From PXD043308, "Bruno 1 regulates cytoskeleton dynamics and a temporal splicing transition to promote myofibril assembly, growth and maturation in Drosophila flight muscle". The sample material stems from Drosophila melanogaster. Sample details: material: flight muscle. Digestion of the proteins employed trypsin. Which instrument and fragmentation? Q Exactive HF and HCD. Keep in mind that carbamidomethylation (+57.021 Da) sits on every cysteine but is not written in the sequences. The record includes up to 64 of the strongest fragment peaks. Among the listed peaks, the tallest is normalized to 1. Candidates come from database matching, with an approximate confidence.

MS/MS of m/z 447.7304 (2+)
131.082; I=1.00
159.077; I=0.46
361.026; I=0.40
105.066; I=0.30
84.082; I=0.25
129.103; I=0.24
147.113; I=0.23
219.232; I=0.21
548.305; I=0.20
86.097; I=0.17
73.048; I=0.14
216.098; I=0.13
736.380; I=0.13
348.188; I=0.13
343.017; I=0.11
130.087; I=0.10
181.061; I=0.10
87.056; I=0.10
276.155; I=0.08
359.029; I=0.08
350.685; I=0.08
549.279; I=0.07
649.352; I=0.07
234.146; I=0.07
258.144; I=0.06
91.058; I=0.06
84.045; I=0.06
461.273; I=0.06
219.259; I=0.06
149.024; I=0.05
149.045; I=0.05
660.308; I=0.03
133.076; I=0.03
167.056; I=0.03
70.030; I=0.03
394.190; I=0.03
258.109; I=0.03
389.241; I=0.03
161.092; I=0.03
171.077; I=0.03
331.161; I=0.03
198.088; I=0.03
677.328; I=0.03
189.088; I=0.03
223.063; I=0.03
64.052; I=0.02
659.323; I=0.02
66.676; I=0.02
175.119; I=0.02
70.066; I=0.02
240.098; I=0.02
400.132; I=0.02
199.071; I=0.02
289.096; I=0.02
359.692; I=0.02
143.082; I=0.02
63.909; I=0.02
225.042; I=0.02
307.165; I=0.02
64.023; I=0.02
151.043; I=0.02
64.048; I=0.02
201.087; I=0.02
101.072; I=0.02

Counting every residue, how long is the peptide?
A total of 9 residues.

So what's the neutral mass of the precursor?
Evaluating 2 × (m/z − 1.00728) gives 893.446 Da.

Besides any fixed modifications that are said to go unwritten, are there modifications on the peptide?
Negative.

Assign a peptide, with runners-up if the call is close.
SASTSLNSK [0.99]

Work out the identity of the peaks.
K-NH3 immonium	84.08
L/I immonium	86.10
N immonium	87.06
y1-H2O	129.10
y1-NH3	130.09
a2	131.08
y1	147.11
b2	159.08
int(ST-CO)	161.09
int(ST-H2O)	171.08
int(ST)	189.09
y2	234.15
y3-NH3	331.16
y3	348.19
y7-H2O++	359.69
y4	461.27
y5	548.31
y6	649.35
y7	736.38

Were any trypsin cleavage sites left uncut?
Missed cleavages: none.

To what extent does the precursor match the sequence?
We calculate m/z 447.7300, so the error is +0.9 ppm.

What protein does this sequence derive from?
T-complex protein 1 subunit delta (CCT4, Q9VK69), residues 159 to 167.

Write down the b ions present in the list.
b2.